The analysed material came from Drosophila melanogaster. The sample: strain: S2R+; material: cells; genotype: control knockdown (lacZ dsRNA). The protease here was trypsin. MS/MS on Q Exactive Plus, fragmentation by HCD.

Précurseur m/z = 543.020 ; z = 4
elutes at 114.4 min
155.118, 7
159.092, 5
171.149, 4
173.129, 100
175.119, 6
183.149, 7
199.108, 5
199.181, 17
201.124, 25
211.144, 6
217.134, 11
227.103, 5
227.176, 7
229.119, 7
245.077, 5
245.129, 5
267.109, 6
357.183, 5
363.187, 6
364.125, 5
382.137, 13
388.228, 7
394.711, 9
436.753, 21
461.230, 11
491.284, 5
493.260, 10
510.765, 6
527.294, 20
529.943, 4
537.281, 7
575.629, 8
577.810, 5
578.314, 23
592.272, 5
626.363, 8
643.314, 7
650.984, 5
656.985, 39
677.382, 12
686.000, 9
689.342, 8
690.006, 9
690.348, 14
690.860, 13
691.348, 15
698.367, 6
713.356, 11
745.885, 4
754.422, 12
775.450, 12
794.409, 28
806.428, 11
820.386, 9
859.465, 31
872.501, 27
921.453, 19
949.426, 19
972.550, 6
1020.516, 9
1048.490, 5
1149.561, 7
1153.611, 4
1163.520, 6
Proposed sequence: TVDEHPIVEEVDEVSKSEK (confident, 99%)
Molecular formula: C92H149N23O37
Theoretical neutral mass: 2168.0485 Da
Bonds covered: 13 of 18
Neutral mass: 2168.051 Da
Stretches of unproven order: D3-E4, V8-E10, S17-K19
Labelled peaks:
- 173.13: a2
- 656.99: y17(3+)
- 794.41: y14(2+)
- 201.12: b2
- 578.31: y5
- 921.45: y8
- 382.14: internal-DEH
- 677.38: y6
- 806.43: y7
- 461.23: y8(2+)
- 690.01: y18(3+)
- 394.71: y7-18(2+)
- 575.63: y15(3+)
- 689.34: y12(2+)
- 183.15: internal-PI-28
- 229.12: internal-VE
- 267.11: internal-EH
- 211.14: internal-PI
- 510.77: y9(2+)
- 363.19: y3
- 364.13: internal-DEH-18
- 245.08: internal-DE
- 491.28: y4
- 745.89: y13(2+)
- 529.94: y14(3+)